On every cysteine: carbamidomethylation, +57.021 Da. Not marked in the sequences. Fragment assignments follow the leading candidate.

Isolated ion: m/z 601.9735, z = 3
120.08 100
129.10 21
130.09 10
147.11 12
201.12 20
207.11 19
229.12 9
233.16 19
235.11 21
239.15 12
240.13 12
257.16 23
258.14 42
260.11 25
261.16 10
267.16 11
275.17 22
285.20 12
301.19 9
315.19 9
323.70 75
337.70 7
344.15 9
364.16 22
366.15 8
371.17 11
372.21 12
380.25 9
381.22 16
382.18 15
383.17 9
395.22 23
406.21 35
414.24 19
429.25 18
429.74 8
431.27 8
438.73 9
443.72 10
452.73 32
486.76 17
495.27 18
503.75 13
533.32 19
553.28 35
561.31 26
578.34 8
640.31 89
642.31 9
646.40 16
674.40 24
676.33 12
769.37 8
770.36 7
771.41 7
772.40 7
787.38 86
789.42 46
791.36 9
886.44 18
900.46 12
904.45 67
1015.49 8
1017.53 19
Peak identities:
- y1 +K, 147.11
- y2 +Q, 275.17
- y3 +M, 406.21
- y4 +F, 553.28
- y5 +S, 640.31
- y6 +F, 787.38
- y7 +L, 900.46
- y8 +D, 1015.49
- b2 +RK, 285.20
- b3 +E, 414.24
- b4 +F, 561.31
- b5 +L, 674.40
- b5²⁺, 337.70
- b6 +D, 789.42
- b6²⁺, 395.22
- b7 +D, 904.45
- b7²⁺, 452.73
- b8 +L, 1017.53
- y1-H2O, 129.10
- y1-NH3, 130.09
- y2-H2O, 257.16
- y2-NH3, 258.14
- y6-H2O, 769.37
- y6-NH3, 770.36
- b6-H2O, 771.41
- b6-NH3, 772.40
- b7-H2O, 886.44
- b7-H2O²⁺, 443.72
- a4, 533.32
- a5, 646.40
- int. LD-CO, 201.12
- int. FS-CO, 207.11
- int. LD, 229.12
- int. FL-CO, 233.16
- int. FS, 235.11
- int. MQ, 260.11
- int. FL, 261.16
- int. LDD, 344.15
- int. FSF-H2O, 364.16
- int. SFM, 366.15
- int. FSF, 382.18
- imm. F, 120.08
Leading candidate: RKEFLDDLFSFMQK 99%
Mods: none
Theoretical neutral mass: 1802.9025 Da
Precursor mass error: -2.1 ppm
Share of listed intensity explained: 77%
Neutral mass: 1802.899 Da
Stretches of unproven order: R1-K2

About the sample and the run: Sample organism: Homo sapiens. For digestion, trypsin was used. Fragmentation by HCD.